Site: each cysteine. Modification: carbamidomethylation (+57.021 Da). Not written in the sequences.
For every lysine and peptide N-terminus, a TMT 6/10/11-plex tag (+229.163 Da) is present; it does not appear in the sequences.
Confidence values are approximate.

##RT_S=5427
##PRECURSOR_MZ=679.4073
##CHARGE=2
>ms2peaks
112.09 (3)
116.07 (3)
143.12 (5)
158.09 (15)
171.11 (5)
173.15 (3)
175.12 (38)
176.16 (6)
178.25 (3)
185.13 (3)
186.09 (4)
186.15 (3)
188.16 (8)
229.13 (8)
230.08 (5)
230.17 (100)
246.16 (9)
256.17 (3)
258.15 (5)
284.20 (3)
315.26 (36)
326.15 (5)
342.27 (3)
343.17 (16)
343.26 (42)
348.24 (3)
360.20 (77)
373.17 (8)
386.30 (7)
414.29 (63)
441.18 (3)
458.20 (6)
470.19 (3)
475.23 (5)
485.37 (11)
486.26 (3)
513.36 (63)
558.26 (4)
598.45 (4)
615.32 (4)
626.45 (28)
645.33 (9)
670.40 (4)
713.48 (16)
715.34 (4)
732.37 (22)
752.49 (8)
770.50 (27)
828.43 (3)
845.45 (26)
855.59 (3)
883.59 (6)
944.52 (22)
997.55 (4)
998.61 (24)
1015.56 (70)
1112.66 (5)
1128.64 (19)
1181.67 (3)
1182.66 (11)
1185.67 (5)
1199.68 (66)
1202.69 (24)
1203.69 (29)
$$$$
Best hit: IAVISGLDNAR (prob. 99%)
Modified residues: only the fixed ones; Molecular formula: C56[13C]4H105N16[15N]O18; Monoisotopic mass: 1356.7928 Da; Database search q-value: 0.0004; Protein match: Hydrogenase, Fe-only (Dhaf_4621, B8FXM1); Position in protein: 406-416; Observed mass: 1356.800 Da
Peak identities:
ion	m/z
y1	175.12
y2	246.16
y3	360.20
y4	475.23
y6	645.33
y7	732.37
y8	845.45
y9	944.52
y10	1015.56
b1	343.26
b2	414.29
b3	513.36
b4	626.45
b5	713.48
b6	770.50
b7	883.59
b8	998.61
b9	1112.66
y1-17	158.09
y2-17	229.13
y3-17	343.17
y4-17	458.20
y7-17	715.34
y8-17	828.43
y10-18	997.55
b6-18	752.49
a1	315.26
a2	386.30
a3	485.37
a4	598.45
a7	855.59
parent-18^2	670.40
int. AV-28	143.12
int. AV	171.11
int. NA	186.09
int. DN	230.08
int. ISG	258.15
int. AVI	284.20
int. SGLD	373.17
R-17 immonium	112.09
cleaved tag	230.17

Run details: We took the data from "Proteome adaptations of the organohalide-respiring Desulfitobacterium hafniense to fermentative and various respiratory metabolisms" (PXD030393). The sample material stems from Desulfitobacterium hafniense DCB-2. Conditions of this sample: strain: DCB-2; material: cells; extract: OFF-Gel peptide fraction; fraction: 06. The peptides result from digestion with trypsin. Instrument used: Orbitrap Fusion Lumos. Fragmentation used: HCD.